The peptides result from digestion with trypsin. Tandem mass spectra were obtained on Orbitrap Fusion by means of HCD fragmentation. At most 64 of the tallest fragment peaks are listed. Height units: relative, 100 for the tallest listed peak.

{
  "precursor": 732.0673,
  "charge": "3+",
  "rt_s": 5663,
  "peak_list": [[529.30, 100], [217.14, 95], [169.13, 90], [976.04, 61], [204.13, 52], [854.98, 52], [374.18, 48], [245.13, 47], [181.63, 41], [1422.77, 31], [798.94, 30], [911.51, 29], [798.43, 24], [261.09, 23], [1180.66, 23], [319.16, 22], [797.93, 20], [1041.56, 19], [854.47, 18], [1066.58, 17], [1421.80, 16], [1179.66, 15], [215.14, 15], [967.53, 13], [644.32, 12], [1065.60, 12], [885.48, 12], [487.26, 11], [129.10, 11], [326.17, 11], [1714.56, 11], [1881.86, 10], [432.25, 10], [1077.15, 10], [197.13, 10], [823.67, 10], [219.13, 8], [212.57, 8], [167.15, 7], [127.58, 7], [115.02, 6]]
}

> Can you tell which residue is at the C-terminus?
K (lysine).

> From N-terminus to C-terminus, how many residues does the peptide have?
It has 19 residues.

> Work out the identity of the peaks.
204.13 y(2)
319.16 y(3)
432.25 y(4)
529.30 y(5)
885.48 y(8)
797.93 y(14)^2
854.47 y(15)^2
245.13 b(2)
374.18 b(3)
487.26 b(4)
129.10 y(1)-H2O
217.14 a(2)
197.13 int(TI-H2O)
215.14 int(TI)
261.09 int(ME)
326.17 int(DPL)
798.43 y(14)^2+i
798.94 y(14)^2+2i

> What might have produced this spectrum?
LMEIINQRPTIIQDPLDGK (almost certain, 99%)